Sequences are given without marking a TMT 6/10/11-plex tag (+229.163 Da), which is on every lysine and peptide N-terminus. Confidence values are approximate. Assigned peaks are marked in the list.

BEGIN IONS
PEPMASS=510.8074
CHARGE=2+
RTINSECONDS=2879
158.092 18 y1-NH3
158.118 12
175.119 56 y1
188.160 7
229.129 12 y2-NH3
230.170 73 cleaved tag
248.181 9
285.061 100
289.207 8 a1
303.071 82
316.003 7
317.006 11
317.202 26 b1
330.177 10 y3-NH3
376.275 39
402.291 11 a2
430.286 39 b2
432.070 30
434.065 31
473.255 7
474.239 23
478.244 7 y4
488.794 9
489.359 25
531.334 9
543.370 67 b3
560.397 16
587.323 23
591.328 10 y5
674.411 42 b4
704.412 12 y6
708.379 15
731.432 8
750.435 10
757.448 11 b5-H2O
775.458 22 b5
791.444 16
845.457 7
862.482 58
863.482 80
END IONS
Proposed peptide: SILMTAR, probability 99%
Mods: only the fixed ones
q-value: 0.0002
Neutral mass: 1019.600 Da

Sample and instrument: Species of origin: Drosophila melanogaster. Thoraces (50 per sample) homogenised in 8 M urea, LysC/trypsin digestion, TMT 10-plex labelling, pooled, basic pH reverse-phase fractionation, acidic pH C18 nanoLC-MS/MS on Orbitrap Fusion, data-dependent HCD. Digestion of the proteins employed trypsin. Instrument: Orbitrap Fusion; fragmentation: HCD.